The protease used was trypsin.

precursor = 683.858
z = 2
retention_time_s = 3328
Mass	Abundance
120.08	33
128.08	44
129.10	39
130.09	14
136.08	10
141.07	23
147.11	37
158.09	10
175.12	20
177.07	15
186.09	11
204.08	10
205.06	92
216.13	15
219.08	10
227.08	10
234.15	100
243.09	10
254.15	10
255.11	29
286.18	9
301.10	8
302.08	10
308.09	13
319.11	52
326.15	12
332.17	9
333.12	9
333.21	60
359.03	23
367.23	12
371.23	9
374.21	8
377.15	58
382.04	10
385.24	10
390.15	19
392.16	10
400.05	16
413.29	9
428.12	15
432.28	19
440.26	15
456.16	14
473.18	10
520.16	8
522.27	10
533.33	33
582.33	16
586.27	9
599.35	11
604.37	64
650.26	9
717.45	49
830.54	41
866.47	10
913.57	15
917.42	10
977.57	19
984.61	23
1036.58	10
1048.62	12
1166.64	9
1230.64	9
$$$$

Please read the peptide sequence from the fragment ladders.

Converting the precursor at m/z 683.858 (2+) to neutral mass gives 1365.701 Da.

y ladder as read from the C-terminus, with water plus a proton (19.018) as the base:
y1 147.11: +128.09 = K
y2 234.15: +87.04 = S
y3 333.21: +99.06 = V
y4 432.28: +99.07 = V
y5 533.33: +101.05 = T
y6 604.37: +71.04 = A
y7 717.45: +113.08 = L/I
y8 830.54: +113.09 = L/I
y9 977.57: +147.03 = M(+15.99)
y10 1048.62: +71.05 = A
From the final y ion to the whole peptide (MH+): 318.09 = unidentified residues

Start at 1.007 (a proton) and follow the b series from the N-terminus:
b2 205.06: +204.05 = a gap that fits C + T, or G + M(+15.99) (order open)
b3 319.11: +114.05 = N
b4 390.15: +71.04 = A
b6 650.26: +260.11 = a gap that fits L/I + M(+15.99), or P + Y (order open)

From these steps alone: [204.05]NAM(ox)LLATVVSK. Read L as L or I.

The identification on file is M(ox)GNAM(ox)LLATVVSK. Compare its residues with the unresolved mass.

M(ox)G weighs 204.057, for the gap of 204.05.
The peptide's calculated mass is 1365.700 Da.

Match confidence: 99%
Peak labels:
129.10 → y1-H2O
130.09 → y1-NH3
141.07 → b2-CH4SO
147.11 → y1
158.09 → internal NA-CO
177.07 → a2
186.09 → internal NA
205.06 → b2
216.13 → y2-H2O
219.08 → internal AM(ox)
234.15 → y2
255.11 → b3-CH4SO
286.18 → internal LAT
301.10 → b3-H2O
302.08 → b3-NH3
319.11 → b3
326.15 → b4-CH4SO
332.17 → internal AM(ox)L
333.12 → internal NAM(ox)
333.21 → y3
371.23 → internal ATVV
374.21 → internal M(ox)LL
385.24 → internal LATV
390.15 → b4
432.28 → y4
473.18 → b5-CH4SO
520.16 → b5-NH3
533.33 → y5
586.27 → b6-CH4SO
604.37 → y6
650.26 → b6
717.45 → y7
830.54 → y8
913.57 → y9-CH4SO
917.42 → b9-H2O
977.57 → y9
984.61 → y10-CH4SO
1048.62 → y10